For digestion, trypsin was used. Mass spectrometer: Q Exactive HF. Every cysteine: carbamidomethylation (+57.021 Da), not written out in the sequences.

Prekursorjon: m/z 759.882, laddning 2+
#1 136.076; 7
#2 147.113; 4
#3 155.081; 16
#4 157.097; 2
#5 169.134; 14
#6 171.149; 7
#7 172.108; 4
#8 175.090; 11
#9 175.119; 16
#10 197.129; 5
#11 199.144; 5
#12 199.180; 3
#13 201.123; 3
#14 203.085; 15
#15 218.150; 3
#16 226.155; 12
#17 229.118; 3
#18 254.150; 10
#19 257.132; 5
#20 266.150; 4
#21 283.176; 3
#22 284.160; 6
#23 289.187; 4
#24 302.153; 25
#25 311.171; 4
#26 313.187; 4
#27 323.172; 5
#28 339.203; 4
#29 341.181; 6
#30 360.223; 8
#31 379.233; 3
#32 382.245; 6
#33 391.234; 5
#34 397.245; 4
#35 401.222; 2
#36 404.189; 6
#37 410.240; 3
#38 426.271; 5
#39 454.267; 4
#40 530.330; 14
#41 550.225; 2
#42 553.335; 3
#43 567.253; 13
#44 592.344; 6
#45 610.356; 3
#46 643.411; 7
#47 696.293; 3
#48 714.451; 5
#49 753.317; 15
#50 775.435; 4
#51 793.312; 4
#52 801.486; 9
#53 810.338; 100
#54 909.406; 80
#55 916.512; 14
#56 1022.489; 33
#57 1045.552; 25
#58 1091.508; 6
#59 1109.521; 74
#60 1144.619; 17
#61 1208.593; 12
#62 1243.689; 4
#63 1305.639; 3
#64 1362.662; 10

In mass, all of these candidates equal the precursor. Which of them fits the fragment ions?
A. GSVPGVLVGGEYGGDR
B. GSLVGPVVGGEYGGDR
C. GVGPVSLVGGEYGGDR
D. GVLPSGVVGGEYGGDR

Candidate C. The number of matched b and y ions is 10 for A, 8 for B, 16 for C and 11 for D.

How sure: almost certain
Peaks accounted for: 136.076 (immonium Y), 155.081 (GP internal), 157.097 (b2), 169.134 (PV-CO internal), 175.119 (y1), 197.129 (PV internal), 201.123 (SL internal), 254.150 (VGP internal), 266.150 (PVS-H2O internal), 283.176 (a4), 284.160 (PVS internal), 311.171 (b4), 341.181 (GPVS internal), 382.245 (a5), 397.245 (PVSL internal), 404.189 (y4), 410.240 (b5), 550.225 (y5-NH3), 553.335 (PVSLVG internal), 567.253 (y5), 592.344 (b7-H2O), 610.356 (b7), 696.293 (y6), 753.317 (y7), 793.312 (y8-NH3), 810.338 (y8), 909.406 (y9), 1022.489 (y10), 1091.508 (y11-H2O), 1109.521 (y11), 1208.593 (y12), 1305.639 (y13), 1362.662 (y14)